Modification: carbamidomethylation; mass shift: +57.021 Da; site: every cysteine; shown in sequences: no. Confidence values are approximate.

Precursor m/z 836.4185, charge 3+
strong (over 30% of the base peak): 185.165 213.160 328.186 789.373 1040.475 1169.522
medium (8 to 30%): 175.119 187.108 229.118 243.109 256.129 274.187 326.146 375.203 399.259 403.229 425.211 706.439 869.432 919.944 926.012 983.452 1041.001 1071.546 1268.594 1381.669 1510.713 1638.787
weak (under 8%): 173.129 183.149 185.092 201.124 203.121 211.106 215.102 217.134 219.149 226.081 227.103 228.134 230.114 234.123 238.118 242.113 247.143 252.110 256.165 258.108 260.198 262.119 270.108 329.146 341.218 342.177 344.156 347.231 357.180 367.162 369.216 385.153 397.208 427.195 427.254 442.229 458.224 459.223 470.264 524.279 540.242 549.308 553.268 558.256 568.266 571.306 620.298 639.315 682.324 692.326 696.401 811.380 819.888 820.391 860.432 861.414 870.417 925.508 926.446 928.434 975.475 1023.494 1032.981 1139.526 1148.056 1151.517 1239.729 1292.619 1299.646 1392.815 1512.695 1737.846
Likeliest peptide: VLDVNQTVQELVEGGHPSSDEVR
Match confidence: 99%
Elemental formula: C105H171N31O40
Mass error: +1.5 ppm
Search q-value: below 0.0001
Species: Mus musculus
Residues whose order the peaks leave open: V1-L2, N5-Q6, S18-D20
Peak labels: internal TV-CO = 173.129; y1 = 175.119; internal PS = 185.092; a2 = 185.165; internal DV-CO = 187.108; internal TV = 201.124; b2 = 213.160; internal DV = 215.102; internal VQ = 228.134; internal LD = 229.118; internal QT = 230.114; internal NQ = 243.109; internal GGH = 252.110; internal QE = 258.108; y2 = 274.187; internal NQT-H2O = 326.146; b3 = 328.186; internal DVN = 329.146; internal VNQ = 342.177; internal NQT = 344.156; internal VQE = 357.180; a4 = 399.259; y3 = 403.229; b4 = 427.254; internal LDVN = 442.229; internal TVQE = 458.224; internal VQEL = 470.264; b5-NH3 = 524.279; y13-H2O^2 = 682.324; y6 = 692.326; y7 = 789.373; y15-NH3^2 = 811.380; y15^2 = 819.888; y15^2 13C = 820.391; y16^2 = 869.432; y17^2 = 919.944; y8 = 926.446; y18-NH3^2 = 975.475; y9 = 983.452; y10 = 1040.475; y19^2 = 1041.001; y21-NH3^2 = 1139.526; y21^2 = 1148.056; y11-H2O = 1151.517; y11 = 1169.522; y12 = 1268.594; y13 = 1381.669; y14 = 1510.713; y15 = 1638.787; y16 = 1737.846

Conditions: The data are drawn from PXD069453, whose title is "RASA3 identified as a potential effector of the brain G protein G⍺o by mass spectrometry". The sample was sourced from Mus musculus. The sample: material: whole brain lysate immunoprecipitate; treatment: anti-Gαo IP, GTPγS; dose: 100 µM nucleotide; extract: gel plug in-gel tryptic digest. Proteins were cut into peptides with trypsin. MS instrument: Q Exactive Plus.